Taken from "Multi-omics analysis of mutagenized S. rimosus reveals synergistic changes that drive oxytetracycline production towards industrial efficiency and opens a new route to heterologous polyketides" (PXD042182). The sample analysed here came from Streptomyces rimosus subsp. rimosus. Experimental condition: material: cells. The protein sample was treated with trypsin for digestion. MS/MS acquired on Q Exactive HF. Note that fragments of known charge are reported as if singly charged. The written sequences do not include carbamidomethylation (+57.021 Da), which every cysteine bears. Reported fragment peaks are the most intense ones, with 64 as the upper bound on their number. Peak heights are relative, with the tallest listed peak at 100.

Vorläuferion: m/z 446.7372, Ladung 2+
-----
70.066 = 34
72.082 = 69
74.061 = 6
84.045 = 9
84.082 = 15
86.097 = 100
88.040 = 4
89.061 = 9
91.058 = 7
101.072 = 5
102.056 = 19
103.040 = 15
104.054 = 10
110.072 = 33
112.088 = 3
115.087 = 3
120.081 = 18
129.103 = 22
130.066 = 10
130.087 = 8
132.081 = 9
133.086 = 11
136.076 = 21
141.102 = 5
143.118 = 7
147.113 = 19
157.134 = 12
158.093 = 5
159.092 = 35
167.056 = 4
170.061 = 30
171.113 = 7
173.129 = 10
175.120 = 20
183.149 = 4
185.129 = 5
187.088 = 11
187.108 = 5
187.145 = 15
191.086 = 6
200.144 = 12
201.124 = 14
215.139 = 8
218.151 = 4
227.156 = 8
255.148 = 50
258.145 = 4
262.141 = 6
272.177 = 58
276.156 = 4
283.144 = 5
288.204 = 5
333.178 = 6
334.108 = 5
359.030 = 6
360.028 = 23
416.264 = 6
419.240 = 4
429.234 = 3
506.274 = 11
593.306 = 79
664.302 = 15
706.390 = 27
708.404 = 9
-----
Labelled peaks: imm. P at 70.066; imm. L/I at 86.097; imm. R-NH3 at 112.088; imm. F at 120.081; y1-NH3 at 158.093; imm. W at 159.092; IS-CO internal at 173.129; y1 at 175.120; IS internal at 201.124; y2-NH3 at 255.148; y3 at 419.240; y4 at 506.274; y5 at 593.306; y6 at 706.390
Plausible peptides:
#1 WISSFPR (99%)
Molecular formula: C43H61N11O10
Theoretical neutral mass: 891.4603 Da
Precursor mass error: -0.5 ppm
Share of listed intensity explained: 41%
Backbone bonds with an ion: 5 of 6
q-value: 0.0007